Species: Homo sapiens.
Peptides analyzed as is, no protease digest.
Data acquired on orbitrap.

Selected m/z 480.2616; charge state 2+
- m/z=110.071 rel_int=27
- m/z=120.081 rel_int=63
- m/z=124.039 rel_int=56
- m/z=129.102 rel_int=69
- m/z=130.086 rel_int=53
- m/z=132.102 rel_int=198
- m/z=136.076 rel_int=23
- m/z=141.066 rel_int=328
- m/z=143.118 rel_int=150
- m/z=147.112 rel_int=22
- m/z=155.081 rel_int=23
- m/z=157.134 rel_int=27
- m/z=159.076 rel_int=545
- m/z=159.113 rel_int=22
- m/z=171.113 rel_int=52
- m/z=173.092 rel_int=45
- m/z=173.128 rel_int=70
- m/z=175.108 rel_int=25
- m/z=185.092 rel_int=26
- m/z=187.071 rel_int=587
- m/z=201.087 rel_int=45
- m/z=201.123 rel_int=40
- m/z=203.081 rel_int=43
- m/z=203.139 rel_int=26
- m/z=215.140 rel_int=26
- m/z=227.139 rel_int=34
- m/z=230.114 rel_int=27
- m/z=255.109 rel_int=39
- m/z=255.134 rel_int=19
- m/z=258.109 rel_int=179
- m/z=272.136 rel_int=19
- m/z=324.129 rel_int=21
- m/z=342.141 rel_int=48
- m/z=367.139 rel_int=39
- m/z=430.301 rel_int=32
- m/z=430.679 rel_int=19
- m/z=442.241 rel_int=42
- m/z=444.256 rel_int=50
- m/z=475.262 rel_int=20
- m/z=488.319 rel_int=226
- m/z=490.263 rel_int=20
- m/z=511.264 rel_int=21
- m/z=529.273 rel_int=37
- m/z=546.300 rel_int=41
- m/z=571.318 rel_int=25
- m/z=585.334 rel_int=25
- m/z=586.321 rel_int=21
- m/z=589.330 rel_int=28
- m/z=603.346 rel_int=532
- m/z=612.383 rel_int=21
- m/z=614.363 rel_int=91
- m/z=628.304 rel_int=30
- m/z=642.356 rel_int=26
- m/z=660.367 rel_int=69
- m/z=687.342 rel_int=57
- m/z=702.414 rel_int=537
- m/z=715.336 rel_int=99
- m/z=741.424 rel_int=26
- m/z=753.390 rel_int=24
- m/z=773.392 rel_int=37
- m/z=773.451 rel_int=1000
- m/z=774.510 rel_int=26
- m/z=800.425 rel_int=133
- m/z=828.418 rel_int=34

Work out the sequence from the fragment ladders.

Charge 2+ and m/z 480.2616 put the neutral mass of the precursor at 958.509 Da.

y ions in order from the C-terminus, measured from water plus a proton (19.018):
y1 132.102: +113.084 = L/I
y? 488.319: +356.217 = a stretch of undetermined residues
y? 603.346: +115.027 = D
y? 702.414: +99.068 = V
y? 773.451: +71.037 = A
From the last y ion up to MH+: 186.06 = a gap that could be W, or A + D, or E + G

b-ion series, N-terminus onward, starting at 1.007 (a proton):
b? 187.071: +186.064 = a gap that could be W, or A + D, or E + G
b? 258.109: +71.038 = A
b? 628.304: +370.195 = a stretch of undetermined residues
b? 715.336: +87.032 = S
b? 828.418: +113.082 = L/I
From the last b ion to the whole peptide (MH+, less water): 113.09 = L/I

From b 628.304, y 488.319 and the neutral mass: 156.10 = R

The steps fix [186.064 Da]AVDRSLL, where a mass stands for residues that they leave open. Read L as L or I.

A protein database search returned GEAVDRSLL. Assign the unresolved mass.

186.064: GE, 186.064 by calculation
The whole peptide comes to 958.508 Da, against 958.509 measured.

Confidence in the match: 99%
Annotated peaks: 132.10 (y1 +L), 488.32 (y4 +RSL), 603.35 (y5 +D), 702.41 (y6 +V), 773.45 (y7 +A), 187.07 (b2 +GE), 258.11 (b3 +A), 628.30 (b6 +VDR), 715.34 (b7 +S), 828.42 (b8 +L), 585.33 (y5-18), 586.32 (y5-17), 159.08 (a2), 230.11 (a3), 687.34 (a7), 800.43 (a8), 143.12 (int. AV-28), 171.11 (int. AV), 173.09 (int. EA-28), 173.13 (int. SL-28), 201.09 (int. EA), 201.12 (int. SL), 272.14 (int. DR), 442.24 (int. AVDR)